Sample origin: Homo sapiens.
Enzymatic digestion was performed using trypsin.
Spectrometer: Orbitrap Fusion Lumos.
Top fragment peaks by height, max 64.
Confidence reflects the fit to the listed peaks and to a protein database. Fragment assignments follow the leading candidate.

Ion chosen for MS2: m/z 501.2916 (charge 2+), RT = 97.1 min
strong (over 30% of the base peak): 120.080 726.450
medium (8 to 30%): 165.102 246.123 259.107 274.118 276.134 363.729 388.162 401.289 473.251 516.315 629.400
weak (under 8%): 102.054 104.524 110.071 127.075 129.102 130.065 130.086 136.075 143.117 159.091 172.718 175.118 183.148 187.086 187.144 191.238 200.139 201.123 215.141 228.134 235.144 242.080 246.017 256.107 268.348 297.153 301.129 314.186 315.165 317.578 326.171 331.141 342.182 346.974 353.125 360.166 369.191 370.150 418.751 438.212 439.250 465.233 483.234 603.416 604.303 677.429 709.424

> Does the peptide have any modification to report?
No, there is none to report.

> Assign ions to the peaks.
120.080: imm. F
175.118: y1
259.107: b2-NH3
276.134: b2
326.171: int(PID)
363.729: y6++
401.289: y3
418.751: y7-H2O++
516.315: y4
629.400: y5
709.424: y6-NH3
726.450: y6

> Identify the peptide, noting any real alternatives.
FQPIDLIR
Chance of being right: 0.98
Other candidates: none

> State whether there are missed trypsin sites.
No, none.

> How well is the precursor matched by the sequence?
Theoretical m/z 501.2926; mass error -1.9 ppm.